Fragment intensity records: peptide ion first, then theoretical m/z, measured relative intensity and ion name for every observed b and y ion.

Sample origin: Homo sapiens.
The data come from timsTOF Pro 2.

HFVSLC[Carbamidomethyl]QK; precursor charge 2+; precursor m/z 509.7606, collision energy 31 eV
```
<p m="275.171" h="444"/> (y2)
<p m="285.135" h="383"/> (b2)
<p m="384.203" h="293"/> (b3)
<p m="435.202" h="293"/> (y3)
<p m="471.235" h="116"/> (b4)
<p m="548.286" h="419"/> (y4)
<p m="584.319" h="399"/> (b5)
<p m="635.318" h="278"/> (y5)
<p m="734.387" h="999"/> (y6)
<p m="744.350" h="399"/> (b6)
<p m="872.408" h="116"/> (b7)
<p m="881.455" h="409"/> (y7)
```

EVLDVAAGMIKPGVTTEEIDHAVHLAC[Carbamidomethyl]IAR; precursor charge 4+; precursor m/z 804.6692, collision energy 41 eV
```
<p m="229.118" h="401"/> (b2)
<p m="342.202" h="266"/> (b3)
<p m="359.240" h="237"/> (y3)
<p m="457.229" h="620"/> (b4)
<p m="470.263" h="175"/> (y8^2+)
<p m="519.271" h="525"/> (y4)
<p m="556.298" h="500"/> (b5)
<p m="574.311" h="481"/> (y10^2+)
<p m="590.308" h="317"/> (y5)
<p m="627.335" h="441"/> (b6)
<p m="631.825" h="401"/> (y11^2+)
<p m="688.367" h="430"/> (y12^2+)
<p m="690.881" h="474"/> (b14^2+)
<p m="698.372" h="284"/> (b7)
<p m="703.392" h="317"/> (y6)
<p m="752.888" h="346"/> (y13^2+)
<p m="755.393" h="200"/> (b8)
<p m="791.929" h="467"/> (b16^2+)
<p m="817.409" h="408"/> (y14^2+)
<p m="840.451" h="802"/> (y7)
<p m="867.933" h="361"/> (y15^2+)
<p m="886.434" h="299"/> (b9)
<p m="918.457" h="186"/> (y16^2+)
<p m="939.519" h="463"/> (y8)
<p m="967.991" h="321"/> (y17^2+)
<p m="996.502" h="795"/> (y18^2+)
<p m="999.518" h="102"/> (b10)
<p m="1010.556" h="66"/> (y9)
<p m="1045.028" h="846"/> (y19^2+)
<p m="1109.076" h="999"/> (y20^2+)
<p m="1147.615" h="117"/> (y10)
<p m="1165.618" h="284"/> (y21^2+)
<p m="1224.666" h="33"/> (b12)
<p m="1231.138" h="292"/> (y22^2+)
<p m="1259.649" h="295"/> (y23^2+)
<p m="1262.642" h="215"/> (y11)
<p m="1295.167" h="288"/> (y24^2+)
<p m="1504.769" h="91"/> (y13)
```

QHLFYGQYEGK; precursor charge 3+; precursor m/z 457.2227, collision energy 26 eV
```
<p m="204.134" h="762"/> (y2)
<p m="266.125" h="393"/> (b2)
<p m="345.174" h="799"/> (b5^2+)
<p m="379.209" h="406"/> (b3)
<p m="496.230" h="624"/> (y8^2+)
<p m="496.240" h="475"/> (y4)
<p m="526.277" h="287"/> (b4)
<p m="624.299" h="531"/> (y5)
<p m="681.320" h="999"/> (y6)
<p m="689.341" h="262"/> (b5)
<p m="746.362" h="343"/> (b6)
<p m="844.384" h="56"/> (y7)
<p m="874.421" h="319"/> (b7)
```

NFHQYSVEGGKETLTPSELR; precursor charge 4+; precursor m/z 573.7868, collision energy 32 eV
```
<p m="288.203" h="190"/> (y2)
<p m="301.169" h="393"/> (y5^2+)
<p m="399.178" h="249"/> (b3)
<p m="417.246" h="268"/> (y3)
<p m="504.278" h="381"/> (y4)
<p m="523.280" h="319"/> (y9^2+)
<p m="527.236" h="358"/> (b4)
<p m="601.330" h="999"/> (y5)
<p m="644.349" h="431"/> (y12^2+)
<p m="688.815" h="264"/> (b12^2+)
<p m="690.299" h="478"/> (b5)
<p m="702.378" h="377"/> (y6)
<p m="708.870" h="451"/> (y13^2+)
<p m="739.339" h="284"/> (b13^2+)
<p m="758.404" h="365"/> (y14^2+)
<p m="777.331" h="299"/> (b6)
<p m="795.881" h="334"/> (b14^2+)
<p m="815.462" h="47"/> (y7)
<p m="846.405" h="350"/> (b15^2+)
<p m="916.510" h="319"/> (y8)
<p m="1005.442" h="225"/> (b8)
<p m="1045.552" h="39"/> (y9)
<p m="1119.485" h="323"/> (b10)
```

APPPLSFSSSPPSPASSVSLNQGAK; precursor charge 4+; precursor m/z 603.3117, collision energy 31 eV
```
<p m="717.389" h="907"/> (y7)
<p m="763.894" h="999"/> (y16^2+)
<p m="884.451" h="549"/> (b9)
<p m="1024.518" h="404"/> (y21^2+)
```

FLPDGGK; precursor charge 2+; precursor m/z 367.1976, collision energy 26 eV
```
<p m="261.156" h="49"/> (y3)
<p m="376.183" h="76"/> (y4)
<p m="473.235" h="88"/> (y5)
<p m="473.239" h="999"/> (b4)
<p m="586.320" h="283"/> (y6)
```

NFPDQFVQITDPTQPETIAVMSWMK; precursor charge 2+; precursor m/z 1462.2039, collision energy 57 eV
```
<p m="682.305" h="795"/> (y5)
<p m="749.325" h="647"/> (b6)
<p m="781.374" h="500"/> (y6)
<p m="848.394" h="545"/> (b7)
<p m="976.452" h="999"/> (b8)
<p m="1066.542" h="670"/> (y9)
<p m="1089.536" h="522"/> (b9)
<p m="1631.770" h="386"/> (b14)
```

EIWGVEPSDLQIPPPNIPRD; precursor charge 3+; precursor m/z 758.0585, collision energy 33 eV
```
<p m="243.134" h="439"/> (b2)
<p m="356.193" h="501"/> (y6^2+)
<p m="387.199" h="284"/> (y3)
<p m="404.719" h="540"/> (y7^2+)
<p m="429.213" h="276"/> (b3)
<p m="453.246" h="696"/> (y8^2+)
<p m="486.235" h="393"/> (b4)
<p m="500.283" h="222"/> (y4)
<p m="509.788" h="404"/> (y9^2+)
<p m="585.303" h="307"/> (b5)
<p m="711.378" h="291"/> (y6)
<p m="714.346" h="439"/> (b6)
<p m="808.431" h="595"/> (y7)
<p m="905.484" h="999"/> (y8)
<p m="1013.457" h="299"/> (b9)
<p m="1015.521" h="58"/> (y18^2+)
<p m="1018.568" h="288"/> (y9)
<p m="1126.542" h="280"/> (b10)
<p m="1254.600" h="669"/> (b11)
<p m="1367.684" h="194"/> (b12)
```

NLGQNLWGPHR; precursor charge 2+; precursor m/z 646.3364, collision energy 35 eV
```
<p m="228.134" h="533"/> (b2)
<p m="285.156" h="259"/> (b3)
<p m="312.178" h="403"/> (y2)
<p m="409.231" h="427"/> (y3)
<p m="413.214" h="384"/> (b4)
<p m="466.252" h="799"/> (y4)
<p m="527.257" h="168"/> (b5)
<p m="640.341" h="345"/> (b6)
<p m="652.331" h="885"/> (y5)
<p m="765.415" h="999"/> (y6)
<p m="826.421" h="274"/> (b7)
<p m="879.458" h="698"/> (y7)
<p m="883.442" h="450"/> (b8)
<p m="980.495" h="74"/> (b9)
<p m="1007.517" h="259"/> (y8)
<p m="1064.538" h="548"/> (y9)
<p m="1117.554" h="223"/> (b10)
```